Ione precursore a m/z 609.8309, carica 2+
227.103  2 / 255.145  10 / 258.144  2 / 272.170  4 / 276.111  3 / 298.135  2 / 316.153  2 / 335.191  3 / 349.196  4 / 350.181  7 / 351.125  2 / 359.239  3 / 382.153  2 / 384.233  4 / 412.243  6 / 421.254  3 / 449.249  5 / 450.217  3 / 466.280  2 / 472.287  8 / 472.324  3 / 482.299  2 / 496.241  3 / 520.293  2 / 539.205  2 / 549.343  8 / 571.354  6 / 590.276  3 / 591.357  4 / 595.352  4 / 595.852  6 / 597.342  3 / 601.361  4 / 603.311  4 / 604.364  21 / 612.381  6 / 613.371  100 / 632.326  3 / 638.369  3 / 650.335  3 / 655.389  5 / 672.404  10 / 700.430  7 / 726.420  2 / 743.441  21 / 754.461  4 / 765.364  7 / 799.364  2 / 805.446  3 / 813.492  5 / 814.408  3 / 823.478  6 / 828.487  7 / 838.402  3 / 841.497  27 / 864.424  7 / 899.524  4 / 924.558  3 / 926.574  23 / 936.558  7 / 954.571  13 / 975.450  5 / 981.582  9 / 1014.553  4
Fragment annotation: 335.191 -> y3; 450.217 -> y4; 632.326 -> y6-18; 650.335 -> y6; 765.364 -> y7; 864.424 -> y8; 975.450 -> y9-17
Plausible peptides:
* LLQVDSLDTSK: very likely, 90%
PTMs: none
Chemical formula: C52H91N13O20
Calculated monoisotopic mass: 1217.6503 Da
Precursor mass error: -2.5 ppm
Share of listed intensity explained: 7%
Cleavages seen: 5 of 10
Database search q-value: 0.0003

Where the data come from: Sample: Arabidopsis thaliana. Experimental condition: extract: IgG bead affinity purification, in-gel tryptic digest. Enzymatic digestion was performed using trypsin. Acquisition was done on maXis.